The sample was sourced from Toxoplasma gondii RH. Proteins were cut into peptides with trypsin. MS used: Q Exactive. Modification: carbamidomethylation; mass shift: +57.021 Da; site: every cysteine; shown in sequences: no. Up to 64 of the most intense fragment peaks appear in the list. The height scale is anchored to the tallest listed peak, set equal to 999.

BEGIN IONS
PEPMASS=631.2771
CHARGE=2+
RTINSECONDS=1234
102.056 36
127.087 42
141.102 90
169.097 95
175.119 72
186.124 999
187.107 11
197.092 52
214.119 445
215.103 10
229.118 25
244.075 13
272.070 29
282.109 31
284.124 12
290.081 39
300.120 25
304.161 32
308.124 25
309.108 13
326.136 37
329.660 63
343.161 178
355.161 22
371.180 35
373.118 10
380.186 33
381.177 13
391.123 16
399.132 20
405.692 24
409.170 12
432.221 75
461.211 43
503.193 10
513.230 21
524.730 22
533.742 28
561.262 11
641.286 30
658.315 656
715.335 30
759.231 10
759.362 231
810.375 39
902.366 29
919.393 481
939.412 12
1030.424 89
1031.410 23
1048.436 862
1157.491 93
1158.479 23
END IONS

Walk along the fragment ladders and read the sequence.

In neutral form, the 2+ precursor at m/z 631.2771 has a mass of 1260.540 Da.

We read the y series from the C-terminus, starting from water plus a proton (19.018):
y1 175.119: +156.101 = R
y2 304.161: +129.042 = E
y3 432.221: +128.060 = Q
y4 561.262: +129.041 = E
y5 658.315: +97.053 = P
y6 759.362: +101.047 = T
y7 919.393: +160.031 = C(+57.02)
y8 1048.436: +129.043 = E
The whole peptide (MH+) lies 213.11 above the last y ion, matching maybe G + R, or N + V; order not shown

Take a proton (1.007) as the start and read the b series from the N-terminus:
b2 214.119: +213.112 = maybe G + R, or N + V; order not shown
b3 343.161: +129.042 = E
b4 503.193: +160.032 = C(+57.02)

Reading, N- to C-terminus: <213.112>ECTPEQER (unresolved stretches are given as masses).

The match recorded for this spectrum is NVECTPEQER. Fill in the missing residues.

213.112: NV, 213.111 by calculation
The peptide's calculated mass is 1260.540 Da.

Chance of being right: 0.99
Identified fragments:
- 186.124: a2
- 1048.436: y8
- 658.315: y5
- 919.393: y7
- 214.119: b2
- 759.362: y6
- 343.161: b3
- 1030.424: y8-18
- 432.221: y3
- 175.119: y1
- 329.660: y5^2
- 197.092: b2-17
- 290.081: EC internal
- 326.136: b3-17
- 102.056: immonium E
- 371.180: y6-18^2
- 380.186: y6^2
- 304.161: y2
- 641.286: y5-17
- 902.366: y7-17
- 272.070: EC-18 internal
- 229.118: VE internal
- 1031.410: y8-17
- 355.161: PEQ internal
- 561.262: y4
- 503.193: b4